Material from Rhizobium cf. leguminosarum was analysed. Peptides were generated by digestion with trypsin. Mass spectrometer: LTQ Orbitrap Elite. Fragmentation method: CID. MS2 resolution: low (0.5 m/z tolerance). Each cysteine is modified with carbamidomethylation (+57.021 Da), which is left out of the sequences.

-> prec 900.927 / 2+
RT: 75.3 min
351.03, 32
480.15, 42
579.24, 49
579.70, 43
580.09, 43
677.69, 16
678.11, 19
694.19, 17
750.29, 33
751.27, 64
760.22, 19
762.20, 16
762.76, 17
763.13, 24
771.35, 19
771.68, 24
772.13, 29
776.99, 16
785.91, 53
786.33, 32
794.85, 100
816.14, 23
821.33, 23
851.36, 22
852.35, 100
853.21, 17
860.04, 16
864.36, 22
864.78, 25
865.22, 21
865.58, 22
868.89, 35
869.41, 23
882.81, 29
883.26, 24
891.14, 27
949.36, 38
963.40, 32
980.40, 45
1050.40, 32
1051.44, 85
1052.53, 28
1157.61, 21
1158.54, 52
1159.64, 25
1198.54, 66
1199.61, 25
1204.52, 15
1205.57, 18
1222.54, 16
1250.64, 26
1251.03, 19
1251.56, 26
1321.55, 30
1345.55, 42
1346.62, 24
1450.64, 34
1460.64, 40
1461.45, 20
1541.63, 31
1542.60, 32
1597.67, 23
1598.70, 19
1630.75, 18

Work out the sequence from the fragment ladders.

The 2+ precursor ion, m/z 900.927, has neutral mass 1799.839 Da.

y ions in order from the C-terminus, measured from water plus a proton (19.018):
y 351.03: +332.01 = an unresolved gap
y 480.15: +129.12 = E
y 579.24: +99.09 = V
y 694.19: +114.95 = D
y 751.27: +57.08 = G
y 852.35: +101.08 = T
y 980.40: +128.05 = K/Q
y 1051.44: +71.04 = A
y 1198.54: +147.10 = maybe F, or M(+15.99)
y 1345.55: +147.01 = F
y 1460.64: +115.09 = D
Mass difference, last y ion to MH+: 340.21 = an unresolved gap

In the b series, reading runs from the N-terminus and begins at a proton (1.007):
b 750.29: +749.28 = an unresolved gap
b 821.33: +71.04 = A
b 949.36: +128.03 = K/Q
b 1050.40: +101.04 = T
b 1222.54: +172.14 = tentatively A + T, or D + G, order unknown
b 1321.55: +99.01 = V
b 1450.64: +129.09 = E
b 1597.67: +147.03 = F
End of the b ladder to MH+ - H2O: 185.17 = tentatively A + N, or G + K/Q, order unknown

So far the sequence reads [gap 340.21]DF[gap 147.10]A(K/Q)TGDVEF[gap 185.17], with masses in place of the unread parts.

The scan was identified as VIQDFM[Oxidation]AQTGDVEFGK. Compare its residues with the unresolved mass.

340.21 Da is VIQ, whose residues add up to 340.211.
147.10 Da is M[Oxidation], whose residues add up to 147.035.
185.17 Da is GK, whose residues add up to 185.116.
Total: 1799.840 Da calculated, 1799.839 Da from the precursor.

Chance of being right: 0.99
Fragment assignments:
m/z 351.03: y3+
m/z 480.15: y4+
m/z 579.24: y5+
m/z 694.19: y6+
m/z 750.29: b6+
m/z 751.27: y7+
m/z 794.85: y14++
m/z 821.33: b7+
m/z 851.36: y15++
m/z 852.35: y8+
m/z 853.21: y8+ isotope
m/z 949.36: b8+
m/z 980.40: y9+
m/z 1050.40: b9+
m/z 1051.44: y10+
m/z 1052.53: y10+ isotope
m/z 1198.54: y11+
m/z 1199.61: y11+ isotope
m/z 1204.52: b11-H2O+
m/z 1222.54: b11+
m/z 1321.55: b12+
m/z 1345.55: y12+
m/z 1346.62: y12+ isotope
m/z 1450.64: b13+
m/z 1460.64: y13+
m/z 1461.45: y13+ isotope
m/z 1597.67: b14+
m/z 1598.70: b14+ isotope